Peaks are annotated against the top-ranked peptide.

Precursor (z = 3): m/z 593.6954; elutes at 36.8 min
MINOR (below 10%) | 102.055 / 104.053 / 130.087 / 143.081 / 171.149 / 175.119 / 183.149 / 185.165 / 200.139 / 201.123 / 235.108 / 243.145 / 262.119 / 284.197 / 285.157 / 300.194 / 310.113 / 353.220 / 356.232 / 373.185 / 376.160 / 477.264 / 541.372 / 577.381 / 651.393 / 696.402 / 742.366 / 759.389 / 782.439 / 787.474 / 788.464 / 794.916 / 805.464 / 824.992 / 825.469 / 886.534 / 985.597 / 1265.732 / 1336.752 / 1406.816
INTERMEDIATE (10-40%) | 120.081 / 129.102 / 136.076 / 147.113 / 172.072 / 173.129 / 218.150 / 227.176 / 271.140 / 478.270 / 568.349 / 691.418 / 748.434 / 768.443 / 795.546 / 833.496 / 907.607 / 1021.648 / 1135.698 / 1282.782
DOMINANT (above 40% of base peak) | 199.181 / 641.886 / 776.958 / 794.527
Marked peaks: 199.181 is a2 | 776.958 is y14^2 | 794.527 is y7 | 641.886 is y11^2 | 1135.698 is y10 | 120.081 is immonium F | 227.176 is b2 | 172.072 is internal GN | 833.496 is y15^2 | 271.140 is internal GNV | 768.443 is y14-NH3^2 | 129.102 is y1-H2O | 218.150 is y2 | 691.418 is y12^2 | 568.349 is y10^2 | 1021.648 is y9 | 907.607 is y8 | 147.113 is y1 | 748.434 is y13^2 | 201.123 is y2-NH3 | 541.372 is y5 | 285.157 is internal LGN | 577.381 is internal PRPLL | 130.087 is y1-NH3 | 284.197 is b3 | 824.992 is y15-NH3^2 | 1265.732 is y11-NH3 | 376.160 is internal FNN | 262.119 is internal FN | 200.139 is y2-H2O
Proposed sequence: LLGNVFNNIPRPLLAK
Probability correct: 0.99
PTMs: none
Elemental formula: C83H139N23O20
Bond coverage: 12 of 15
Protein: DRTGG domain-containing protein (SAMN02745219_01242, A0A1M6EMC6)
Location: 162-177
Neutral mass: 1778.064 Da
Specificity: one end was not made by the enzyme

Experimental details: Sample from Desulfofundulus sp. TPOSR. Sample conditions: strain: TPOSR (DSM 110707); genome: GCF_011393055.1; material: cells; treatment: lactate (20 mM) as electron donor; time: mid-exponential phase. Proteolysis was carried out with trypsin. Measured on Orbitrap Exploris 480 (HCD).